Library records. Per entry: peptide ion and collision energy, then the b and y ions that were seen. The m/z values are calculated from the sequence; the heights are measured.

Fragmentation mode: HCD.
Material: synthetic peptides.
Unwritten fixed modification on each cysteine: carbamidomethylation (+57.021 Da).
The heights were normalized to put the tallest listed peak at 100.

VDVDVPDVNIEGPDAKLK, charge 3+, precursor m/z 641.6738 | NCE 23
#1 215.103 (25) = b2
#2 314.171 (9) = b3
#3 429.198 (18) = b4
#4 459.329 (1) = y4
#5 528.266 (11) = b5
#6 592.338 (2) = y11++
#7 671.409 (1) = y6
#8 698.378 (100) = y13++
#9 728.430 (5) = y7
#10 747.912 (21) = y14++
#11 805.425 (44) = y15++
#12 854.959 (56) = y16++
#13 857.473 (6) = y8
#14 912.473 (30) = y17++
#15 953.457 (2) = b9
#16 970.557 (2) = y9
#17 1084.600 (2) = y10
#18 1395.748 (2) = y13

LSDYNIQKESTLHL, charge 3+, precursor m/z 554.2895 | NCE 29
#1 132.102 (3) = y1
#2 201.123 (17) = b2
#3 242.150 (1) = y4++
#4 269.161 (27) = y2
#5 316.150 (3) = b3
#6 382.245 (3) = y3
#7 414.235 (2) = y7++
#8 483.293 (3) = y4
#9 534.806 (3) = y9++
#10 570.325 (7) = y5
#11 591.828 (10) = y10++
#12 593.257 (6) = b5
#13 673.359 (20) = y11++
#14 699.367 (8) = y6
#15 730.873 (48) = y12++
#16 765.383 (10) = b13++
#17 774.389 (100) = y13++
#18 827.462 (8) = y7
#19 955.521 (9) = y8
#20 1068.605 (4) = y9
#21 1182.648 (2) = y10
#22 1279.616 (4) = b11

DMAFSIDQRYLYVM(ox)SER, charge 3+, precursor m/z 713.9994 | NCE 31
#1 175.119 (14) = y1
#2 247.075 (87) = b2
#3 318.112 (47) = b3
#4 391.194 (2) = y3
#5 465.180 (3) = b4
#6 538.229 (7) = y4
#7 616.808 (3) = y9++
#8 637.297 (9) = y5
#9 680.838 (67) = y10++
#10 738.351 (19) = y11++
#11 794.893 (21) = y12++
#12 800.361 (17) = y6
#13 838.409 (100) = y13++
#14 911.943 (89) = y14++
#15 947.462 (79) = y15++
#16 1064.483 (3) = b9
#17 1076.508 (3) = y8
#18 1340.630 (3) = b11

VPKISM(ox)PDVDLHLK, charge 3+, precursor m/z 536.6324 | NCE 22
#1 147.113 (8) = y1
#2 197.128 (8) = b2
#3 260.197 (3) = y2
#4 336.691 (18) = b6++
#5 362.721 (10) = y6++
#6 442.731 (23) = b8++
#7 468.761 (44) = y8++
#8 492.265 (10) = b9++
#9 510.340 (5) = y4
#10 625.367 (26) = y5
#11 642.337 (8) = y11++
#12 672.375 (21) = b6
#13 674.850 (10) = b12++
#14 706.384 (26) = y12++
#15 724.435 (21) = y6
#16 731.392 (3) = b13++
#17 754.911 (100) = y13++
#18 839.462 (5) = y7
#19 884.455 (5) = b8
#20 936.515 (36) = y8

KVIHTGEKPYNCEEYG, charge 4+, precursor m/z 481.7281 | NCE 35
#1 228.171 (8) = b2
#2 239.103 (100) = y2
#3 239.660 (9) = b4++
#4 290.184 (8) = b5++
#5 318.695 (3) = b6++
#6 341.255 (16) = b3
#7 383.216 (7) = b7++
#8 385.217 (1) = b10+++
#9 423.231 (18) = b11+++
#10 476.575 (27) = b12+++
#11 478.314 (31) = b4
#12 495.790 (4) = b9++
#13 519.589 (18) = b13+++
#14 562.603 (5) = b14+++
#15 577.322 (14) = b10++
#16 634.343 (19) = b11++
#17 673.272 (2) = y11++
#18 714.359 (20) = b12++
#19 765.425 (14) = b7
#20 778.880 (26) = b13++
#21 843.401 (10) = b14++
#22 893.520 (6) = b8
#23 1153.636 (1) = b10

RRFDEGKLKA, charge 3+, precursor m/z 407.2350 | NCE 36
#1 157.108 (5) = b2++
#2 218.150 (11) = y2
#3 230.643 (1) = b3++
#4 288.156 (60) = b4++
#5 313.210 (3) = b2
#6 331.234 (1) = y3
#7 352.677 (9) = b5++
#8 381.188 (11) = b6++
#9 445.236 (100) = b7++
#10 454.248 (2) = y8++
#11 460.278 (2) = b3
#12 501.778 (4) = b8++
#13 516.350 (2) = y5
#14 565.825 (1) = b9++
#15 575.305 (7) = b4
#16 761.369 (8) = b6
#17 889.464 (5) = b7

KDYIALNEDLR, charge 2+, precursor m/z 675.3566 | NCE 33
#1 175.119 (13) = y1
#2 244.129 (27) = b2
#3 288.203 (100) = y2
#4 403.230 (6) = y3
#5 407.193 (21) = b3
#6 520.277 (11) = b4
#7 532.273 (5) = y4
#8 591.314 (8) = b5
#9 646.315 (23) = y5
#10 704.398 (5) = b6
#11 759.400 (34) = y6
#12 830.437 (93) = y7
#13 943.521 (34) = y8
#14 1062.510 (9) = b9
#15 1106.584 (37) = y9
#16 1221.611 (43) = y10